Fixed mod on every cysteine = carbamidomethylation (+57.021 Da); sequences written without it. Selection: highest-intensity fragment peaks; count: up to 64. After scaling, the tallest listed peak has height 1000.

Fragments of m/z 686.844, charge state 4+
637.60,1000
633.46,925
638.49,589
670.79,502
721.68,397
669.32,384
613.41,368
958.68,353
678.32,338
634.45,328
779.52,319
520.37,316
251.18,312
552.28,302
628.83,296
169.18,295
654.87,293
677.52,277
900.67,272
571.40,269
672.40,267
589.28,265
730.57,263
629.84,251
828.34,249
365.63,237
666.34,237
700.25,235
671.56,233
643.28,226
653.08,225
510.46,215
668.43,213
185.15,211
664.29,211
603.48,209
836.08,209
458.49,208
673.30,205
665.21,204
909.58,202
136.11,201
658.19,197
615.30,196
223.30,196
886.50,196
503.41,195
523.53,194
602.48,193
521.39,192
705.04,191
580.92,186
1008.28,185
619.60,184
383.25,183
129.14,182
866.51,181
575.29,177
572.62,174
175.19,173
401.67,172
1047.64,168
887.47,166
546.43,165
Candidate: HIPTALPVSGTLSSS[Phospho]NPDLLQSHHR
How sure: about even
Not ruled out: HIPTALPVSGTLS[Phospho]SSNPDLLQSHHR - less likely; HIPTALPVSGTLSS[Phospho]SNPDLLQSHHR - less likely; HIPTALPVSGTLSSSNPDLLQS[Phospho]HHR - less likely
These differ only in where the modification sits.
Protein match: Rap guanine nucleotide exchange factor 2 (RAPGEF2, Q9Y4G8)
Protein's organism: Homo sapiens
Ion assignments, taking the likeliest candidate:
- y1 +R, 175.19
- y5, 664.29
- y13++, 779.52
- y14++ +L, 836.08
- y15++ +T, 886.50
- y17++ +SG, 958.68
- y18++ +V, 1008.28
- y19+++ +P, 705.04
- b2 +HI, 251.18
- b5 +PTA, 520.37
- b6 +L, 633.46
- y17-H3PO4++, 909.58
- a2, 223.30
- b7 or y13-H3PO4++, 730.57
- b6 13C, 634.45

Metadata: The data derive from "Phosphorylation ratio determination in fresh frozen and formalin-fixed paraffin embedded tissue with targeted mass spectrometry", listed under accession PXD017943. Source species: Homo sapiens. Sample details: material: fresh frozen brain tissue; clinical group: normal brain. Instrument of acquisition: Orbitrap Fusion Lumos. Fragment m/z values are accurate only to about 0.5.